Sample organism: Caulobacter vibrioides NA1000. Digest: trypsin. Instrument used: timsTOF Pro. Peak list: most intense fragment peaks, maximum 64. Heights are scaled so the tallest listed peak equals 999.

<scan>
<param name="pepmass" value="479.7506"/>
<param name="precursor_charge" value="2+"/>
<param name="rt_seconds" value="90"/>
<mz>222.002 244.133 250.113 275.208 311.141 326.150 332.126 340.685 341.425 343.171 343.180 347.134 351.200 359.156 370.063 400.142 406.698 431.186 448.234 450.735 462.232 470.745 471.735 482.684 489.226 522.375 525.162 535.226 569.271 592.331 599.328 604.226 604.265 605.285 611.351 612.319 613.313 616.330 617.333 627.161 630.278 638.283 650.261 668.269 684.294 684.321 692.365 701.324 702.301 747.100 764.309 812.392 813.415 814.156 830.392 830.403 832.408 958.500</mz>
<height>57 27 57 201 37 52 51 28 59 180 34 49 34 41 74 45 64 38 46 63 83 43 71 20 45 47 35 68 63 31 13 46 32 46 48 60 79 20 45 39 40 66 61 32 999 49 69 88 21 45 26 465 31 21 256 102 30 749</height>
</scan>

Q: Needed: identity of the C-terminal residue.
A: Lysine [K].

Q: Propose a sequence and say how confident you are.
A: {"GERPEDKK": 0.90}

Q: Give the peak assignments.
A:
275.208,y(2)+
326.150,b(3)-NH3+
343.171,b(3)+
406.698,b(7)++
470.745,p-H2O++
569.271,b(5)+
616.330,y(5)+
684.294,b(6)+
812.392,b(7)+
958.500,p+

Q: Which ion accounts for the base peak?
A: Peak at m/z 684.294, assigned b(6)+: the first 6 residues (GERPED), charge 1+.